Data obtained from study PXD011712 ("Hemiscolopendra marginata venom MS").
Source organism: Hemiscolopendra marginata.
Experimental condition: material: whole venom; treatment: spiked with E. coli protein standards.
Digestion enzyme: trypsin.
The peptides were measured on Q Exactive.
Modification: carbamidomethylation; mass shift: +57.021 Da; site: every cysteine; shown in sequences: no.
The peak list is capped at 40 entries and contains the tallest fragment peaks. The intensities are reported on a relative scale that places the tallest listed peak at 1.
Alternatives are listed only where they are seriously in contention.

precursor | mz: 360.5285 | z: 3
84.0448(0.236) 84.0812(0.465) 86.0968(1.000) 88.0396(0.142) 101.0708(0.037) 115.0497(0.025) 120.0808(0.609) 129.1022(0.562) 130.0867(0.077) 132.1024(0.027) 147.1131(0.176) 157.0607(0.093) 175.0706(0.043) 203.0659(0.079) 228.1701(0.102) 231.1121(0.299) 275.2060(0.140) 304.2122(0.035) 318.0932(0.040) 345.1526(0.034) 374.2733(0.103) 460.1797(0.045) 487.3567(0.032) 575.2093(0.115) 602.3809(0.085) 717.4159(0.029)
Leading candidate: QFSDDIVKK (99%)
PTMs: none
Calculated mass: 1078.5659 Da
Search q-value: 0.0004
Protein match: Venom protein (A0A646QDU8)
Residues: 144-152
Stretches of unproven order: Q1-S3
Ions assigned: 84.0448 (Q-NH3 immonium), 84.0812 (K-NH3 immonium), 86.0968 (L/I immonium), 88.0396 (D immonium), 101.0708 (a1), 120.0808 (F immonium), 129.1022 (y1-H2O), 130.0867 (y1-NH3), 147.1131 (y1), 175.0706 (internal SD-CO), 203.0659 (internal SD), 228.1701 (internal VK), 275.2060 (y2), 318.0932 (internal SDD), 345.1526 (b3-H2O), 374.2733 (y3), 460.1797 (b4-H2O), 487.3567 (y4), 575.2093 (b5-H2O), 602.3809 (y5), 717.4159 (y6)